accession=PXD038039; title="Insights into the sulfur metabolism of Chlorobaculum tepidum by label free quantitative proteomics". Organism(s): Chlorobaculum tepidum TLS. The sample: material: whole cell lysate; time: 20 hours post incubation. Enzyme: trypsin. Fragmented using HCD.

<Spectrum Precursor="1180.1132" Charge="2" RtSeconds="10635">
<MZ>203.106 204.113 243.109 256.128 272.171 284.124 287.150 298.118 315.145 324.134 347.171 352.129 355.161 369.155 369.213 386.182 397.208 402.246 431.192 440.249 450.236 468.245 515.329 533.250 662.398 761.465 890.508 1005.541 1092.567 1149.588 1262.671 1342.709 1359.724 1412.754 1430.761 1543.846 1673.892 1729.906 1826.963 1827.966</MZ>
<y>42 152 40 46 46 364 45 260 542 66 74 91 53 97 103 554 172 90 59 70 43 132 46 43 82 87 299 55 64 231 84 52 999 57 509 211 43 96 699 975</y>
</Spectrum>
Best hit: WQAFPGEIAPIGSDEVFLGGLR
Probability: 0.99
Formula: C110H163N27O31
Monoisotopic mass: 2358.2008 Da
Matched intensity: 90%
Bonds covered: 16 of 21
Protein: magnesium chelatase (bchH-3, H2VFJ9)
Protein positions: 501-522
Residues the ladder does not order: W1-Q2, G6-E7, G19-R22
Fragment annotation:
m/z 402.246: y(4)
m/z 515.329: y(5)
m/z 662.398: y(6)
m/z 761.465: y(7)
m/z 890.508: y(8)
m/z 1005.541: y(9)
m/z 1092.567: y(10)
m/z 1149.588: y(11)
m/z 1262.671: y(12)
m/z 1359.724: y(13)
m/z 1430.761: y(14)
m/z 1543.846: y(15)
m/z 1729.906: y(17)
m/z 1826.963: y(18)
m/z 315.145: b(2)
m/z 386.182: b(3)
m/z 533.250: b(4)
m/z 1342.709: y(13)-NH3
m/z 1412.754: y(14)-H2O
m/z 298.118: b(2)-NH3
m/z 369.155: b(3)-NH3
m/z 287.150: a(2)
m/z 284.124: int(PGE)
m/z 347.171: int(QAF)
m/z 397.208: int(PGEI)
m/z 431.192: int(FPGE)
m/z 468.245: int(PGEIA)
m/z 1827.966: y(18) 13C